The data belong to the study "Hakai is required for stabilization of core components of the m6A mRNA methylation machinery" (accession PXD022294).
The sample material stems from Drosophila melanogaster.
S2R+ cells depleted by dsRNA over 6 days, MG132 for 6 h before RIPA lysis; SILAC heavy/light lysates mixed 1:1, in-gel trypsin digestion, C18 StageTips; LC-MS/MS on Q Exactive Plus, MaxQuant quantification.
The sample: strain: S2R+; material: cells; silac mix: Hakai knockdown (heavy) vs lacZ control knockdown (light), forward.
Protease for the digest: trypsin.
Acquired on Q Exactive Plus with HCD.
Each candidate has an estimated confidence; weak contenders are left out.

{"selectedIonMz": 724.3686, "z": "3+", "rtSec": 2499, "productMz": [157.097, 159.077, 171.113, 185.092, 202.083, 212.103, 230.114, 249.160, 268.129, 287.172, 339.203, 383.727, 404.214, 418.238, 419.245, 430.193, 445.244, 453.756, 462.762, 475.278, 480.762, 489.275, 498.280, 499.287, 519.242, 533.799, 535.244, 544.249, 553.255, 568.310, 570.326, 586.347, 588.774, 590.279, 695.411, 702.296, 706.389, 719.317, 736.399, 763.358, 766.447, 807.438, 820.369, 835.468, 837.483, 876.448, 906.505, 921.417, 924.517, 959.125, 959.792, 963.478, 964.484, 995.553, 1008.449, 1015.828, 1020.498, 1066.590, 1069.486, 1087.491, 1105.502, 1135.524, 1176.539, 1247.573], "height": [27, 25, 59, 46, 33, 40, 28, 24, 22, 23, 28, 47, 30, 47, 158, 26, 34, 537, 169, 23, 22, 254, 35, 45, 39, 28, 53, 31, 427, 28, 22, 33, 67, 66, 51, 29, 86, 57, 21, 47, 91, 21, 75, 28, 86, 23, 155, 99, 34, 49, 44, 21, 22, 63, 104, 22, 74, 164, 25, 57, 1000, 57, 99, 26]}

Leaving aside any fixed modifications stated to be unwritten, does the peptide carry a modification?
No, there is none to report.

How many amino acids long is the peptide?
22 residues in total.

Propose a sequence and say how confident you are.
VAEKAPVAASAAPSTTEADQEK 99%

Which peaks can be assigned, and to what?
1105.502: y10, 453.756: b10-H2O^2, 553.255: y10^2, 489.275: b11-H2O^2, 462.762: b10^2, 1066.590: b12, 419.245: b9^2, 906.505: b10-H2O, 1008.449: y9, 921.417: y8, 1176.539: y11, 766.447: b8, 837.483: b9, 820.369: y7, 588.774: y11^2, 590.279: y5, 995.553: b11, 171.113: b2, 1087.491: y10-H2O, 719.317: y6, 695.411: b7, 383.727: b8^2, 185.092: PS internal, 499.287: b5, 212.103: AAS-H2O internal, 519.242: y4, 498.280: b11^2, 924.517: b10, 544.249: y10-H2O^2, 404.214: y3, 702.296: y6-NH3, 533.799: b12^2, 339.203: b7-H2O^2, 230.114: AAS internal, 157.097: PS-CO internal, 1247.573: y12, 159.077: AS internal

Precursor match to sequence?
The mass error is +4.0 ppm, as the calculated m/z is 724.3657.

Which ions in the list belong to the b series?
b2, b5, b7, b8, b9, b10, b11 and b12.

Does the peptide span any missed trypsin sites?
After K4; 1 in total.